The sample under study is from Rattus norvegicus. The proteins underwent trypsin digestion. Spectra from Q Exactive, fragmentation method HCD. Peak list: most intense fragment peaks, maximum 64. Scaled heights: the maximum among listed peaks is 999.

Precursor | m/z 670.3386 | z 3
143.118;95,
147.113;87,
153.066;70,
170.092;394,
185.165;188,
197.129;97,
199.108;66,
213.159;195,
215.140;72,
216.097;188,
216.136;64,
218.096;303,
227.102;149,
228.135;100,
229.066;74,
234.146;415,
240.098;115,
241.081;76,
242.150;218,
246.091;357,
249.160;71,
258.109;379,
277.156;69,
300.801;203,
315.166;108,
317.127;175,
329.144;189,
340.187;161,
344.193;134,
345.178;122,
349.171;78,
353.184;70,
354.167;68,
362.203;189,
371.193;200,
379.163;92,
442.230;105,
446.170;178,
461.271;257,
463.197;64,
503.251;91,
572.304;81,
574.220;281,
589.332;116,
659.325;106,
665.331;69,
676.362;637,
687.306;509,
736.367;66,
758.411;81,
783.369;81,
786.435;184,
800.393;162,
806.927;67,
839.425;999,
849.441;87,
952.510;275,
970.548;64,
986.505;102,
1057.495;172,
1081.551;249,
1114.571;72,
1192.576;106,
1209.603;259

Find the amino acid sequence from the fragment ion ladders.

A precursor at m/z 670.3386 with charge 3+ means a neutral mass of 2007.994 Da.

y ladder (C-terminus first), start = water + proton (19.018):
y1 147.113: +128.095 = K
y2 234.146: +87.033 = S
y3 362.203: +128.057 = Q
y4 461.271: +99.068 = V
y5 589.332: +128.061 = Q
y6 676.362: +87.030 = S
y7 839.425: +163.063 = Y
y8 952.510: +113.085 = L/I
y9 1081.551: +129.041 = E
y10 1209.603: +128.052 = Q
From: last y ion; to: whole peptide (MH+); difference: 799.40 = an unresolved gap

b ladder from the N-terminus, baseline proton = 1.007:
b2 246.091: +245.084 = a gap that fits M + N (order open)
b3 317.127: +71.036 = A
b4 446.170: +129.043 = E
b6 687.306: +241.136 = a gap that fits L/I + Q (order open)
b7 800.393: +113.087 = L/I
b9 1057.495: +257.102 = a gap that fits A + W, or C(+57.02) + P, or E + Q (order open)

Sequence with mass gaps: [gap 245.084]AE[gap 241.136]LQELYSQVQSK. L is written for L/I.

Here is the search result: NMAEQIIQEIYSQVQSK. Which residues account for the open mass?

The gap of 245.084 is NM, calculated 245.083.
The gap of 241.136 is QI, calculated 241.143.
Whole peptide: calculated 2007.994 Da, measured 2007.994.

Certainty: very strong, 99%
Ions assigned: 147.113 = y1, 234.146 = y2, 362.203 = y3, 461.271 = y4, 589.332 = y5, 676.362 = y6, 839.425 = y7, 952.510 = y8, 1081.551 = y9, 1209.603 = y10, 246.091 = b2, 317.127 = b3, 446.170 = b4, 687.306 = b6, 800.393 = b7, 1057.495 = b9, 216.136 = y2-H2O, 344.193 = y3-H2O, 345.178 = y3-NH3, 572.304 = y5-NH3, 1192.576 = y10-NH3, 229.066 = b2-NH3, 783.369 = b7-NH3, 218.096 = a2, 216.097 = int. SQ, 228.135 = int. QV, 240.098 = int. EQ-H2O, 242.150 = int. QI, 249.160 = int. IY-CO, 258.109 = int. EQ, 277.156 = int. IY, 315.166 = int. SQV, 329.144 = int. AEQ, 353.184 = int. EQI-H2O, 371.193 = int. EQI, 379.163 = int. YSQ, 442.230 = int. AEQI
Probably mixed in: IVAPELYIAVGISGAIQHLAGMKDSK (4+), giving 213.159 = b2, 349.171 = y3, 665.331 = y6, 736.367 = y7, 786.435 = b7, 986.505 = y9, 1114.571 = y10